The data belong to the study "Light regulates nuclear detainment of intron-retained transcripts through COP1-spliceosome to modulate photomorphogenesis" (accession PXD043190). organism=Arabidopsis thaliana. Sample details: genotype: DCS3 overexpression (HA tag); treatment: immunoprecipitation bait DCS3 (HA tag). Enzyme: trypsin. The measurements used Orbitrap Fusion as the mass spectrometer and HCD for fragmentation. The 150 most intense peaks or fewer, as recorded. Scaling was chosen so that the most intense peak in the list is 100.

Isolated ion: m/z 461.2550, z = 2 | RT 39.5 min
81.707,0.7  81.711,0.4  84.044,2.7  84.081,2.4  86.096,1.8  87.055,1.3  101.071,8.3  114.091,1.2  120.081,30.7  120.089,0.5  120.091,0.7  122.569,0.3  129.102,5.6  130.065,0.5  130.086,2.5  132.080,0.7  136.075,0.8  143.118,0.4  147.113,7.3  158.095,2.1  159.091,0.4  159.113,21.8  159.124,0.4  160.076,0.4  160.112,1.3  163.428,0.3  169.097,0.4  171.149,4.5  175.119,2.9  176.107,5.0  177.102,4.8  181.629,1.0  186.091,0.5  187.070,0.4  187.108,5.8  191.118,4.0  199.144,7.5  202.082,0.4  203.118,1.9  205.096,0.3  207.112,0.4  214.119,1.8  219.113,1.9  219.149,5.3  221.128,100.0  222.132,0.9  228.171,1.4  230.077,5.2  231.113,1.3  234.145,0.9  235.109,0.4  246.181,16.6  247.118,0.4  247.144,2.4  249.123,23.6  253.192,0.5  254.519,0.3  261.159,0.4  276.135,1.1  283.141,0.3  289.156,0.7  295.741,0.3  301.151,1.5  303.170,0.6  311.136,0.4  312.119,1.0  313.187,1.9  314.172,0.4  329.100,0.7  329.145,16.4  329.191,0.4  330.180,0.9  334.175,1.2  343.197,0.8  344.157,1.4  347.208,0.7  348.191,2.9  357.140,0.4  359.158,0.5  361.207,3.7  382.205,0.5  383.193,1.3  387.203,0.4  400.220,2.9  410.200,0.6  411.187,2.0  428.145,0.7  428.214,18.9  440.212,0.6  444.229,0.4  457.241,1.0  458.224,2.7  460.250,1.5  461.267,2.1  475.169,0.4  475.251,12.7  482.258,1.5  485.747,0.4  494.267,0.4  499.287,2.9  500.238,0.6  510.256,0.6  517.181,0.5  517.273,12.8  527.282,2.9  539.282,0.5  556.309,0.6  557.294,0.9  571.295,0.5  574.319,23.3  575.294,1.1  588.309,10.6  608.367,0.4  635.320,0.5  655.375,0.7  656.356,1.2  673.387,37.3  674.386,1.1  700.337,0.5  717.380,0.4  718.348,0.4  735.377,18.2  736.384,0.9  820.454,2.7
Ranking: {"TFVVNDVK": "99%"}
Chemical formula: C42H68N10O13
Calculated mass: 920.4967 Da
Intensity explained: 69%
Cleavages seen: 7 of 7
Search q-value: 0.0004
Observed mass: 920.495 Da
Order not fixed by the main ion series: none
Interpreted peaks: y(1) +K 147.11, y(2) +V 246.18, y(3) +D 361.21, y(4) +N 475.25, y(5) +V 574.32, y(6) +V 673.39, y(7) +F 820.45, b(2) +TF 249.12, b(3) +V 348.19, y(1)-H2O 129.10, y(1)-NH3 130.09, y(2)-H2O 228.17, y(3)-H2O 343.20, y(4)-H2O 457.24, y(4)-NH3 458.22, y(5)-H2O 556.31, y(5)-NH3 557.29, y(6)-H2O 655.38, y(6)-NH3 656.36, b(2)-H2O 231.11, b(3)-H2O 330.18, a(2) 221.13, internal VV-CO 171.15, internal VV 199.14, internal ND-CO 202.08, internal VN 214.12, internal FV-CO 219.15, internal ND 230.08, internal FV 247.14, internal VVN 313.19, internal VND 329.15, internal VVND 428.21, imm. K-NH3 84.08, imm. N 87.06, imm. F 120.08, a(2) M+1 222.13, y(6) M+1 674.39